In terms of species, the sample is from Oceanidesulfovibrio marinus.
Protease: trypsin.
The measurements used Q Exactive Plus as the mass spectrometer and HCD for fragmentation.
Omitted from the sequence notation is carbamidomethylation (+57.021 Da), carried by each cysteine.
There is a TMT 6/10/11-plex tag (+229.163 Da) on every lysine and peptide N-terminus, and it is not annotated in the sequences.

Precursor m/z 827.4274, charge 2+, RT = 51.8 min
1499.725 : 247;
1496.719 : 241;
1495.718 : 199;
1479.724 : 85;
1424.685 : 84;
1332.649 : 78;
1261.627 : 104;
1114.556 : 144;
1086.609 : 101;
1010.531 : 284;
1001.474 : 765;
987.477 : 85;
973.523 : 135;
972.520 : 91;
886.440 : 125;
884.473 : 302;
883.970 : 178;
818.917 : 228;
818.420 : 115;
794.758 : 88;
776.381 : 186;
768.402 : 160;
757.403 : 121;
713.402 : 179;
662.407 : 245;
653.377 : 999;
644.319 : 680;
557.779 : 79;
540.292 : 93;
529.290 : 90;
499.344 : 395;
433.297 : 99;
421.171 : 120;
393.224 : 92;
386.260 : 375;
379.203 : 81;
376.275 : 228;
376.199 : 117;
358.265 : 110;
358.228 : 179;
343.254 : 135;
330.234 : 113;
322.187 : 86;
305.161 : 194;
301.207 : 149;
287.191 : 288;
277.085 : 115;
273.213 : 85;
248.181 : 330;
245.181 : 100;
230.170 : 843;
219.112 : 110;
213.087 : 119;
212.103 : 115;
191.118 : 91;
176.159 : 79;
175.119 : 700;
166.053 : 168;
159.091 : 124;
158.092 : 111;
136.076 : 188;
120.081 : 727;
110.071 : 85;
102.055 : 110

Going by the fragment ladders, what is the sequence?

The precursor, m/z 827.4274 with charge state 2+, has neutral mass 1652.840 Da.

y series | from C-terminus | start H2O + H+ (19.018):
y1 175.119: +156.101 = R
y2 322.187: +147.068 = F
y3 393.224: +71.037 = A
y4 540.292: +147.068 = F
y5 653.377: +113.085 = L/I
y6 768.402: +115.025 = D
y8 1010.531: +242.129 = a gap consistent with E + L/I
Last y ion to MH+: 643.32 = unidentified residues

b series, read from the N-terminus, beginning at a proton (1.007):
b1 287.191: +286.184 = G with the terminal +229.16
b2 358.228: +71.037 = A
b4 529.290: +171.062 = a gap consistent with G + N
b5 644.319: +115.029 = D
b6 757.403: +113.084 = L/I
b7 886.440: +129.037 = E
b8 1001.474: +115.034 = D
b9 1114.556: +113.082 = L/I
b10 1261.627: +147.071 = F
b12 1479.724: +218.097 = a gap consistent with A + F
What remains between the final b ion and the whole peptide (MH+, less water)? 156.11 = R

Putting the steps together: GA{171.062}DLEDLFAFR. This is not a full sequence. I and L are not distinguished.

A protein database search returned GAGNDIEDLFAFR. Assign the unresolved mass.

GN accounts for the 171.062 gap (calc. 171.064).
The peptide's calculated mass is 1652.836 Da.

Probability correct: 99%
Fragment ions:
175.119	y1
322.187	y2
393.224	y3
540.292	y4
653.377	y5
768.402	y6
1010.531	y8
287.191	b1
358.228	b2
529.290	b4
644.319	b5
757.403	b6
886.440	b7
1001.474	b8
1114.556	b9
1261.627	b10
1479.724	b12
158.092	y1-NH3
305.161	y2-NH3
376.199	y3-NH3
330.234	a2
818.420	prec-H2O^2+
818.917	prec-NH3^2+
191.118	internal-FA-CO
219.112	internal-FA
102.055	Imm-E
120.081	Imm-F
230.170	cleaved tag